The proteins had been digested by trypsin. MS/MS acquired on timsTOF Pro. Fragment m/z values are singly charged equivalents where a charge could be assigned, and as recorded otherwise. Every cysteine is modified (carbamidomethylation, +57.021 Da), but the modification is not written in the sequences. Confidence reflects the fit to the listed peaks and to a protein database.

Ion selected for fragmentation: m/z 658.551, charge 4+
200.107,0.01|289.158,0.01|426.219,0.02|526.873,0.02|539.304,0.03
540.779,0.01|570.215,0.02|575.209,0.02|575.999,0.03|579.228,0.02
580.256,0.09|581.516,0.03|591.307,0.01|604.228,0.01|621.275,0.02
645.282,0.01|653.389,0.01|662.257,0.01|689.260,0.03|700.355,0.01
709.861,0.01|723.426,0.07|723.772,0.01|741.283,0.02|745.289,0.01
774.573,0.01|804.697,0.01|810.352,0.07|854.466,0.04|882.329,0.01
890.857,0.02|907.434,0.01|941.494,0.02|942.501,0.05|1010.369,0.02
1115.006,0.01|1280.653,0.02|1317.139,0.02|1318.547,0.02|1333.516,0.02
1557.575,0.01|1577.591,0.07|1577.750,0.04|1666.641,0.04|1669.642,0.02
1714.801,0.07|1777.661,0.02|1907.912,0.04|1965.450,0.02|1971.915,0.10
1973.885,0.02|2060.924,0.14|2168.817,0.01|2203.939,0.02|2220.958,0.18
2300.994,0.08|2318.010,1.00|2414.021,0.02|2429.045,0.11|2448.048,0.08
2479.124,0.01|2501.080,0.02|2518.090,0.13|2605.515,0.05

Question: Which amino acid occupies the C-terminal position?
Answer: Arginine, i.e. R.

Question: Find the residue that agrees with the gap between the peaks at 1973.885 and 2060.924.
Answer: The step is 87.039; serine (S) has residue mass 87.032 and matches it.

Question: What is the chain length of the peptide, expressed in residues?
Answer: 22 residues in total.

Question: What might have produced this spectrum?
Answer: IAEPCSCVHCHTTHSMALIHNR
Confidence in the match: 99%

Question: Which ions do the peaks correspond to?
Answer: 289.158 -> y2; 426.219 -> y3; 539.304 -> y4; 580.256 -> y19++++; 700.355 -> y12-H2O++; 723.426 -> y6; 741.283 -> internal PCSCVH; 854.466 -> y7; 907.434 -> y15++; 941.494 -> y8; 1280.653 -> y11; 1333.516 -> b11-H2O; 1577.750 -> y13; 1714.801 -> y14; 1973.885 -> y16; 2060.924 -> y17; 2203.939 -> y18-NH3; 2220.958 -> y18; 2300.994 -> y19-NH3; 2318.010 -> y19; 2429.045 -> y20-H2O; 2501.080 -> y21-NH3; 2518.090 -> y21